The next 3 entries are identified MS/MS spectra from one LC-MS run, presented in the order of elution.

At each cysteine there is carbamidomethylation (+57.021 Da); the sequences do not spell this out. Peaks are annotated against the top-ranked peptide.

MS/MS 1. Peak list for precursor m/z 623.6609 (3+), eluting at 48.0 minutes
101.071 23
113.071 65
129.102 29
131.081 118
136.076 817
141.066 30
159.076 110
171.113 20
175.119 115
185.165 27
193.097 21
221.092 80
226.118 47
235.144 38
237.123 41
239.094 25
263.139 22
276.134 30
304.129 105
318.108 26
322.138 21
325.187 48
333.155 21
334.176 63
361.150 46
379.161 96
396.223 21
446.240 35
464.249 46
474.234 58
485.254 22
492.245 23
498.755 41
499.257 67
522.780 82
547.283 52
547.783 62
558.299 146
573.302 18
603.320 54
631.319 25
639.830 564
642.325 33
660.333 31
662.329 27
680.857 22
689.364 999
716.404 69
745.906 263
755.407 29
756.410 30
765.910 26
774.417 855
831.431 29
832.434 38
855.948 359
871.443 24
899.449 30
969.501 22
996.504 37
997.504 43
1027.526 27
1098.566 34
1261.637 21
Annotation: 175.119 is y1 +R, 603.320 is y5, 716.404 is y6 +L, 831.431 is y7 +D, 522.780 is y9++ +GR, 558.299 is y10++ +A, 639.830 is y11++ +Y, 689.364 is y12++ +V, 745.906 is y13++ +I, 774.417 is y14++ +G, 855.948 is y15++ +Y, 159.076 is b2 +GT, 322.138 is b3 +Y, 379.161 is b4 +G, 492.245 is b5 +I, 499.257 is y4-NH3, 1027.526 is y9-NH3, 1098.566 is y10-NH3, 1261.637 is y11-NH3, 631.319 is y11-NH3++, 680.857 is y12-NH3++, 765.910 is y14-NH3++, 141.066 is b2-H2O, 304.129 is b3-H2O, 361.150 is b4-H2O, 474.234 is b5-H2O, 573.302 is b6-H2O, 131.081 is a2, 464.249 is a5, 171.113 is internal-GI, 193.097 is internal-YG-CO, 221.092 is internal-YG, 235.144 is internal-VY-CO, 263.139 is internal-VY, 334.176 is internal-YGI, 101.071 is Q immonium, 136.076 is Y immonium
Assignment: GTYGIVYAGRDLSNQVR (99%)
Calculated monoisotopic mass: 1867.9541 Da
Error: +3.6 ppm

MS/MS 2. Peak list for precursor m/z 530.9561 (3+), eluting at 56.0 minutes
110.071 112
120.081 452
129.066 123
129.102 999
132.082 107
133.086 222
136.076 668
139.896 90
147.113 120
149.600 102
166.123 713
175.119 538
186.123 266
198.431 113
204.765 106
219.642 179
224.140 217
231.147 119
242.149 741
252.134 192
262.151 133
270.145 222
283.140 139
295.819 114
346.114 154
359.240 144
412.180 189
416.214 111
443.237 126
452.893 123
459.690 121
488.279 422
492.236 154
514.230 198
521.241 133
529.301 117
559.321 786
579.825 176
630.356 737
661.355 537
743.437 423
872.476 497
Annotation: 175.119 is y1 +R, 359.240 is y3 +LA, 488.279 is y4 +E, 559.321 is y5 +A, 630.356 is y6 +A, 743.437 is y7 +L, 872.476 is y8 +E, 529.301 is y10++ +GK, 579.825 is y11++ +T, 661.355 is y12++ +Y, 270.145 is b2 +[Acetyl]-NL, 252.134 is b2-H2O, 129.066 is a1, 242.149 is a2, 186.123 is internal-GK, 416.214 is internal-TGKE, 136.076 is Y immonium
Assignment: [Acetyl]-NLYTGKELAAELAR (99%)
Calculated monoisotopic mass: 1589.8413 Da
Error: +3.2 ppm
Protein's organism: Homo sapiens

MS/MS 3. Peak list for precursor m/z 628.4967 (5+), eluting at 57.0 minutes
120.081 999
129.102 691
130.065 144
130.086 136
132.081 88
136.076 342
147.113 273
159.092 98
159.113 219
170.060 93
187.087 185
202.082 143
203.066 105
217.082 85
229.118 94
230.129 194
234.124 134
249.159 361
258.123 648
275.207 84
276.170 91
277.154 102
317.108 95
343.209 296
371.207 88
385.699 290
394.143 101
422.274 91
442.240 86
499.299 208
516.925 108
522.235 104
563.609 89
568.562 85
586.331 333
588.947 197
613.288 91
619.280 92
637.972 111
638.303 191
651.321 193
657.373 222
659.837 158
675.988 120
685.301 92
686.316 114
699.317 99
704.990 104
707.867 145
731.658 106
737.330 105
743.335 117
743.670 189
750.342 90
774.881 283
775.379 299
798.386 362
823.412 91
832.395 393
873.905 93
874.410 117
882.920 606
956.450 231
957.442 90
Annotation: 147.113 is y1 +K, 275.207 is y2 +K, 422.274 is y3 +F, 659.837 is y11++, 774.881 is y13++ +TE, 516.925 is y13+++, 832.395 is y14++ +D, 882.920 is y15++ +T, 588.947 is y15+++, 956.450 is y16++ +F, 637.972 is y16+++, 675.988 is y17+++ +N, 704.990 is y18+++ +S, 743.335 is y19+++ +D, 277.154 is b2 +IY, 651.321 is b5 +KDM, 798.386 is b6 +F, 129.102 is y1-H2O, 130.086 is y1-NH3, 873.905 is y15-H2O++, 874.410 is y15-NH3++, 249.159 is a2, 202.082 is internal-SN, 203.066 is internal-DS, 217.082 is internal-TD, 229.118 is internal-LD, 276.170 is internal-FK, 317.108 is internal-DSN, 394.143 is internal-DMF, 522.235 is internal-KDMF, 120.081 is F immonium, 136.076 is Y immonium, 159.092 is W immonium, 638.303 is y16+++ M+1, 743.670 is y19+++ M+1, 775.379 is y13++ M+1
Assignment: IYKDMFLDSNFTDTESRDHGASWFKK (99%)
Calculated monoisotopic mass: 3137.4553 Da
Error: -2.6 ppm
Protein's organism: Homo sapiens

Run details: Derived from Homo sapiens. The sample: tag: TAP. Digestion of the proteins employed trypsin. The method of fragmentation was HCD.